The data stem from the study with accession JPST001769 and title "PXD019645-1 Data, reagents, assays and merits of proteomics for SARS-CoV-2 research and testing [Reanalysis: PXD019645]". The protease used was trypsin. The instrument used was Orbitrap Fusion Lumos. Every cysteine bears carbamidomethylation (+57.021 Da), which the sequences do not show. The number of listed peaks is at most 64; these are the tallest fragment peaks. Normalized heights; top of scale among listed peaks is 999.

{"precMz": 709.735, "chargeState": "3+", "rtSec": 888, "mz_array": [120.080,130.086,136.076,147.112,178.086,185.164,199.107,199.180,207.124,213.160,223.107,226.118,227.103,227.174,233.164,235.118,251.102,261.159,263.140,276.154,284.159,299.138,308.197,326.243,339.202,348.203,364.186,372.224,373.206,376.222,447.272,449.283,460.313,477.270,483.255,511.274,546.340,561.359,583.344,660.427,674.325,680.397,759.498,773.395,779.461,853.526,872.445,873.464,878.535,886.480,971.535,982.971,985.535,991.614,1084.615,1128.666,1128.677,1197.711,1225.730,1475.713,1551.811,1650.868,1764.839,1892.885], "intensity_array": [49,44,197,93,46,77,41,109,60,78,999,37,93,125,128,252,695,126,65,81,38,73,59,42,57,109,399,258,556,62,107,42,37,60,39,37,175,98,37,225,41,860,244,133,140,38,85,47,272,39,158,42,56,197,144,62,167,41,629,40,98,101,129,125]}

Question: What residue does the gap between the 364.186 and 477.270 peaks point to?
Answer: A difference of 113.084 is observed; it matches leucine or isoleucine (L/I), residue mass 113.084.

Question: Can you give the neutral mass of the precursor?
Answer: 2126.183 Da, the result of (m/z minus 1.00728) times 3.

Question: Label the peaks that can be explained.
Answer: {"147.112": "y1+", "276.154": "y2+", "373.206": "y3+", "583.344": "y5+", "680.397": "y6+", "779.461": "y7+", "878.535": "y8+", "991.614": "y9+", "1128.677": "y10+", "1225.730": "y11+", "251.102": "b2+", "364.186": "b3+", "477.270": "b4+", "130.086": "y1-NH3+", "223.107": "a2+", "185.164": "internal LV-CO", "199.107": "internal PE-CO", "199.180": "internal LL-CO", "207.124": "internal PH-CO", "213.160": "internal LV", "227.103": "internal PE", "227.174": "internal LL", "235.118": "internal PH", "263.140": "internal VY", "308.197": "internal PPL", "326.243": "internal LLV", "348.203": "internal PHI", "376.222": "internal LVY", "447.272": "internal PHIV", "449.283": "internal HIVV", "546.340": "internal PHIVV", "136.076": "imm(Y)"}

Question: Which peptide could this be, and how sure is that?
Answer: SYLLVYYPHIVVPPLPEK (prob. 99%)